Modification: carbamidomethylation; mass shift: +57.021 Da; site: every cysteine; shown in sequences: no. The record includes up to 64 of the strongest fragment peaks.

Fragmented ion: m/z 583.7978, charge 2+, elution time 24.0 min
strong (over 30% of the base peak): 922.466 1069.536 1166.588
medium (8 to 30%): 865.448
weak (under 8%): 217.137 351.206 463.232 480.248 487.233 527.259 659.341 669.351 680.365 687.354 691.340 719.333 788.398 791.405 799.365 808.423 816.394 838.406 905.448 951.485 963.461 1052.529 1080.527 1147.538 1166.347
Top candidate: PFGGQSLEFGK, high, 99%
PTMs: none; Precursor mass error: +3.7 ppm; Bonds covered: 8 of 10; Neutral mass: 1165.581 Da
Peak assignments: 351.21 [y3], 480.25 [y4], 680.37 [y6], 808.42 [y7], 865.45 [y8], 922.47 [y9], 1069.54 [y10], 487.23 [b5], 687.35 [b7], 816.39 [b8], 963.46 [b9], 791.41 [y7-NH3], 905.45 [y9-NH3], 799.37 [b8-NH3], 217.14 [a2], 788.40 [a8], 1166.59 [precursor]

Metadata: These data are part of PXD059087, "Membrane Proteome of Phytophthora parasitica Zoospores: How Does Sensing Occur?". The sample derives from Phytophthora nicotianae. Sample details: material: zoospore flagella membrane fraction; time: zoospore stage; medium: V8 liquid medium, then 2% water agar for 7 days, zoospores released in water; extract: membrane-enriched (Mem-PER), SDS-PAGE gel band in-gel tryptic digest. Digestion enzyme: trypsin. Acquisition was done on timsTOF Pro.